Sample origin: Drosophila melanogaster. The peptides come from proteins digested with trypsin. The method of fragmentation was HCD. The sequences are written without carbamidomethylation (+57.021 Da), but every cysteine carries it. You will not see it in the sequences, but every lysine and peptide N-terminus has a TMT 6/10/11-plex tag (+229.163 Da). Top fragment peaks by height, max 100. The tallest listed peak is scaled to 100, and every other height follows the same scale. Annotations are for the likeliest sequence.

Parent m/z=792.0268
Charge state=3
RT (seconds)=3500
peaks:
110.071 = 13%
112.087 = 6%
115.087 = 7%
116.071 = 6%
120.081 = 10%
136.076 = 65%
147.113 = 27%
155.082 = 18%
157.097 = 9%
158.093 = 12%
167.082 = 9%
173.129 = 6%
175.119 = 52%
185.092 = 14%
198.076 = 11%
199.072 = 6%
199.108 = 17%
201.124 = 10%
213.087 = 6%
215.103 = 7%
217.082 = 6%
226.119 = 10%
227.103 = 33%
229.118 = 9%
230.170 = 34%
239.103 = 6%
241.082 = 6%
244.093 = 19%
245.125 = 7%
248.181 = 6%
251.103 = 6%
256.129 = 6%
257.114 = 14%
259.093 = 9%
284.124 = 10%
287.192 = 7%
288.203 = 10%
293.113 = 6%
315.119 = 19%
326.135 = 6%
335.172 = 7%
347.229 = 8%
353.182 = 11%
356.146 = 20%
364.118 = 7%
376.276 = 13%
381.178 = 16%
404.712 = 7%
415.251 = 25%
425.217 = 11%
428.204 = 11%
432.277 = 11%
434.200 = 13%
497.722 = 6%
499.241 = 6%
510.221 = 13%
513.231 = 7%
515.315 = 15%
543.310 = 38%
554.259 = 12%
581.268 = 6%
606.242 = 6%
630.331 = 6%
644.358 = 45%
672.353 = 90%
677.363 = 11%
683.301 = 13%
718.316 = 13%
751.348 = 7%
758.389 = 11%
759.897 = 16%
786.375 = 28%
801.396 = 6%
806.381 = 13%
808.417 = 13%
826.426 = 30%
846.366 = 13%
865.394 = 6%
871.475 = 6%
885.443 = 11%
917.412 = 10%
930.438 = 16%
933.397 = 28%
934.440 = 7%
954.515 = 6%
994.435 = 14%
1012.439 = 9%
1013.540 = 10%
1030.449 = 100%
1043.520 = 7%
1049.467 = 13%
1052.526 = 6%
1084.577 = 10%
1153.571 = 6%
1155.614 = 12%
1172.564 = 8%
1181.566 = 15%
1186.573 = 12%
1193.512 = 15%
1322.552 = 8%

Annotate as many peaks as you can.
175.119 = y1 +R; 425.217 = y3 +YS; 554.259 = y4 +E; 683.301 = y5 +E; 846.366 = y6 +Y; 933.397 = y7 +S; 1030.449 = y8 +P; 1193.512 = y9 +Y; 1322.552 = y10 +E; 287.192 = b1 +G; 415.251 = b2 +Q; 543.310 = b3 +Q; 672.353 = b4 +E; 826.426 = b6 +PG; 1052.526 = b8 +PE; 1181.566 = b9 +E; 158.093 = y1-NH3; 245.125 = y2-NH3; 1012.439 = y8-H2O; 808.417 = b6-H2O; 515.315 = a3; 644.358 = a4; 1153.571 = a9; 284.124 = int(EPG); 356.146 = int(PEE); 381.178 = int(EPGP); 510.221 = int(PGPEE); 606.242 = int(PSYEE); 112.087 = Imm-R-NH3; 136.076 = Imm-Y; 230.170 = tag ion

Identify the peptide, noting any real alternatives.
GQQEPGPEEYPSYEEYSR - 99%

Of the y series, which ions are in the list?
y1, y3, y4, y5, y6, y7, y8, y9 and y10.

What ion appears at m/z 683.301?
At m/z 683.301: y5, corresponding to the last 5 residues (EEYSR), charge 1+.

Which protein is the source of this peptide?
Glutactin (Glt, P33438), residues 853 to 870.